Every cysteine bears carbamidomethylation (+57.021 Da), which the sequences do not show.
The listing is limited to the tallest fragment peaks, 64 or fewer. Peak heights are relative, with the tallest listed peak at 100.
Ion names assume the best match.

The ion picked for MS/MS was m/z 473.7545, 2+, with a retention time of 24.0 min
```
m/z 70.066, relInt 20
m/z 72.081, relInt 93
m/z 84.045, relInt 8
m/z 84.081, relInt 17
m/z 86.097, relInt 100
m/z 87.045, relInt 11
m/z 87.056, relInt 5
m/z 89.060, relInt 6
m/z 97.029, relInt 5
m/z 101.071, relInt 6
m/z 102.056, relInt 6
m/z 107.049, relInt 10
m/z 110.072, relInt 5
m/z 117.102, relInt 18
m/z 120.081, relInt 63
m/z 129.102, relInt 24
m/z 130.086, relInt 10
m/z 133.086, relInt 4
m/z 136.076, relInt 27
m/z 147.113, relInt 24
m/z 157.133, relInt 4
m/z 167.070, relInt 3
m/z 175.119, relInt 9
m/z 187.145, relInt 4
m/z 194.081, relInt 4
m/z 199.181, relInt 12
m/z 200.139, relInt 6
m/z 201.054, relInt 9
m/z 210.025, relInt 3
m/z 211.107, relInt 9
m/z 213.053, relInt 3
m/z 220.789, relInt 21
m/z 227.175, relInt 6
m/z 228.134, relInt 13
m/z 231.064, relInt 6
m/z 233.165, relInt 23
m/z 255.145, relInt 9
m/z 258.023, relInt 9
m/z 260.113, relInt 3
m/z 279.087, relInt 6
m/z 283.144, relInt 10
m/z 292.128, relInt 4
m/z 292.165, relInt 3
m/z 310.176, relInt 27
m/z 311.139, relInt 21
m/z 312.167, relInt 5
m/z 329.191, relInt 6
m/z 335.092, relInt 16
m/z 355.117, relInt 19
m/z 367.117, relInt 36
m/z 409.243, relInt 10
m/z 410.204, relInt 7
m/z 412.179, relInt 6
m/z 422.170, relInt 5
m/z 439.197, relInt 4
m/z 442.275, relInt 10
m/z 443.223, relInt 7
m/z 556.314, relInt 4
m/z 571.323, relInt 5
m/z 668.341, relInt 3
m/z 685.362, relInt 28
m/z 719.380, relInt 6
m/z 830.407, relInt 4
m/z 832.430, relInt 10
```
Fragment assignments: 72.081 immonium V, 84.045 immonium Q-NH3, 84.081 immonium K-NH3, 101.071 immonium Q, 120.081 immonium F, 129.102 y1-H2O, 130.086 y1-NH3, 136.076 immonium Y, 147.113 y1, 200.139 a2, 211.107 b2-NH3, 228.134 b2, 292.165 y2-H2O, 310.176 y2, 409.243 y3, 410.204 int YFV, 439.197 int QYF, 556.314 y4, 719.380 y5, 830.407 y6-NH3
Candidate sequences:
#1 VQYFVYK: 98%
Mods: none
Elemental formula: C48H67N9O11
Theoretical neutral mass: 945.4960 Da
Precursor error: -1.6 ppm
Intensity explained: 42%
Bonds covered: 5 of 6
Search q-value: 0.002
Source protein: S-adenosylmethionine decarboxylase/ornithine decarboxylase (PF3D7_1033100, Q8IJ77)
Location: 553-559
Species: Plasmodium falciparum
Precursor neutral mass: 945.494 Da

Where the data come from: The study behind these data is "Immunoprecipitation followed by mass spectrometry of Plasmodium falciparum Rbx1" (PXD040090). Derived from Plasmodium falciparum 3D7. Recorded for this sample: treatment: Myc-Trap immunoprecipitation; extract: anti-Myc immunoprecipitate eluate. Digested with trypsin. The instrument was Q Exactive HF, and the fragmentation method was HCD.